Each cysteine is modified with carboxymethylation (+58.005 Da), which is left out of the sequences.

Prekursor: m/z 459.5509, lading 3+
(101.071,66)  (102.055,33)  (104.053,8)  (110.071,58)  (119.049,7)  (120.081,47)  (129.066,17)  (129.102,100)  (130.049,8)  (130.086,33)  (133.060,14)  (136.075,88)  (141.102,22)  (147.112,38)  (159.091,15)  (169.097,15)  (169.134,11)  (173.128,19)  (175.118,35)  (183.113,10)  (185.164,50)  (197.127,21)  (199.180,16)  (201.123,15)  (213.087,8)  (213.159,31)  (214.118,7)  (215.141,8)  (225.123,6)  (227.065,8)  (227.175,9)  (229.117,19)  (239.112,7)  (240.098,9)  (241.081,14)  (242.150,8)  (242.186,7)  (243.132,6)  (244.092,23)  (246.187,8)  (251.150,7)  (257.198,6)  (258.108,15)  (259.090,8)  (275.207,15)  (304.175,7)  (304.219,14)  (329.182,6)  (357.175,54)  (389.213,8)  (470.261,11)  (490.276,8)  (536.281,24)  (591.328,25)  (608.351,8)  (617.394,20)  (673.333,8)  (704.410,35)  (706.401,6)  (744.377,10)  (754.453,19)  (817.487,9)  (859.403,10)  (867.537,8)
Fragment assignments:
mz,ion
175.118,y1
389.213,y3
536.281,y4
673.333,y5
744.377,y6
859.403,y7
110.071,imm H
120.081,imm F
136.075,imm Y
159.091,imm W
What it could be:
* YPAWDAHFVDR | confident, 99%
Bond coverage: 6 of 10
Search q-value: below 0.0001
Source protein: XK-related protein 6 (Xkr6, E9Q6C8)
Position in protein: 591-601
Organism: Mus musculus
Observed mass: 1375.631 Da
Stretches of unproven order: Y1-W4, V9-D10

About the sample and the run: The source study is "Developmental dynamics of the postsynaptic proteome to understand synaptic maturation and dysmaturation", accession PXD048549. Species listed for the study: Callithrix jacchus and Mus musculus. The study tracks how the protein composition of the postsynaptic density changes during brain development in mice (2 to 12 weeks) and common marmosets (0 to 24 months) using label-free proteomics of purified postsynaptic density fractions. This dataset holds a single marmoset brain run, so it supports no within-dataset comparison. Recorded for this sample: health: normal; time: adult; extract: postsynaptic density fraction. Digestion was done with trypsin. Instrument: Q Exactive HF-X; fragmentation: HCD.